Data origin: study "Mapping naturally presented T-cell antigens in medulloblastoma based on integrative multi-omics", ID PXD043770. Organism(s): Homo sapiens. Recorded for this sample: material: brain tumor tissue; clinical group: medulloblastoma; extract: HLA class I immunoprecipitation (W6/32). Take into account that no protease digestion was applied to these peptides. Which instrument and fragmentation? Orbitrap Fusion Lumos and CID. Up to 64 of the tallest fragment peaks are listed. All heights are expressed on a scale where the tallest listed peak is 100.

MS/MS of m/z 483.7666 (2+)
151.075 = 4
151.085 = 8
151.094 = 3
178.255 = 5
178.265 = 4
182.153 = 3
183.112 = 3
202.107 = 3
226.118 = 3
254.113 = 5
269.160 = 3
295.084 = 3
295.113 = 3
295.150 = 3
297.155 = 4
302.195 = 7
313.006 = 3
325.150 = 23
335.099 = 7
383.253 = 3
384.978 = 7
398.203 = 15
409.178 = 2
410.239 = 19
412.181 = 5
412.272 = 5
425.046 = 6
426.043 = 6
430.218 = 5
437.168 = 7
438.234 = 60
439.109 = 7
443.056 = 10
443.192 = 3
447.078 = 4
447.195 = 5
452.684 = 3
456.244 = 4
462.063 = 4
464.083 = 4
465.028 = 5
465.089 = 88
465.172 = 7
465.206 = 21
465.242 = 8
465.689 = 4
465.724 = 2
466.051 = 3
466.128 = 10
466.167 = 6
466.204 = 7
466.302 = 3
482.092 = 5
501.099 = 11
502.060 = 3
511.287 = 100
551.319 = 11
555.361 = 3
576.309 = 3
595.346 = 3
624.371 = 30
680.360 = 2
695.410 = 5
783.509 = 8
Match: EAAAILEHL (98%)
PTMs: none | Formula: C43H71N11O14 | Calculated monoisotopic mass: 965.5182 Da | Explained intensity: 44% | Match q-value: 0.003 | Taxon: Homo sapiens | Neutral mass: 965.519 Da | Residues the ladder does not order: E1-A3, H8-L9
Peak annotations:
- y2, 269.160
- y3, 398.203
- y4, 511.287
- y5, 624.371
- y6, 695.410
- b5, 456.244
- y8-H2O^2+, 410.239
- b3-H2O, 254.113
- b4-H2O, 325.150
- b5-H2O, 438.234
- b6-H2O, 551.319
- b7-H2O, 680.360